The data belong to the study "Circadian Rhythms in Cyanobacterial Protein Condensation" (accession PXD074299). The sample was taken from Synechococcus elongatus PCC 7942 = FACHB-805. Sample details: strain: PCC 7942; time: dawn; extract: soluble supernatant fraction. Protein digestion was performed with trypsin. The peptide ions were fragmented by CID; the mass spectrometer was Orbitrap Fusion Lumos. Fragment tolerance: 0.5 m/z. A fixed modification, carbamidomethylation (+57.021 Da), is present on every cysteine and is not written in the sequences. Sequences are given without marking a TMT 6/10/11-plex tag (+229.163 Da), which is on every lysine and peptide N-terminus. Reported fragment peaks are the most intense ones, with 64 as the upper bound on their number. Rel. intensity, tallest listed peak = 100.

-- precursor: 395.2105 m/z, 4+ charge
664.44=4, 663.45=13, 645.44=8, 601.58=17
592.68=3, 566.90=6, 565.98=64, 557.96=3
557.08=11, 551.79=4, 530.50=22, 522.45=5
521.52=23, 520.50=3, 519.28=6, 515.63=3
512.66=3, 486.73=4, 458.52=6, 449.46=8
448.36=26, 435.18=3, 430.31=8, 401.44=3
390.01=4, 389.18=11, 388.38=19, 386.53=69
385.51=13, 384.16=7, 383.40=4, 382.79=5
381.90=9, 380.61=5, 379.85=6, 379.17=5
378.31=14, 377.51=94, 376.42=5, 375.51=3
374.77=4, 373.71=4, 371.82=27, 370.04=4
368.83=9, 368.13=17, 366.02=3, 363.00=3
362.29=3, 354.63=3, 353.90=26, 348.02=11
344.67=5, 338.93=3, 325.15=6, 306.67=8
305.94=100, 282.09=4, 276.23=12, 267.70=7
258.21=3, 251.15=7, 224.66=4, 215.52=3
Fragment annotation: 276.23: y2 +TR, 448.36: y4 +AT, 663.45: y7 +GSA, 386.53: b1 +R, 530.50: b7++, 565.98: b8++ +A, 601.58: b9++ +A, 258.21: y2-H2O, 430.31: y4-H2O, 521.52: b7-H2O++, 557.08: b8-H2O++, 377.51: y3 or b8+++, 449.46: y4 isotope, 664.44: y7 isotope
Putative IDs:
- RREEDGSAATTR	near certain
Share of listed intensity explained: 46% | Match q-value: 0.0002 | Stretches of unproven order: R2-D5, G6-S7, T11-R12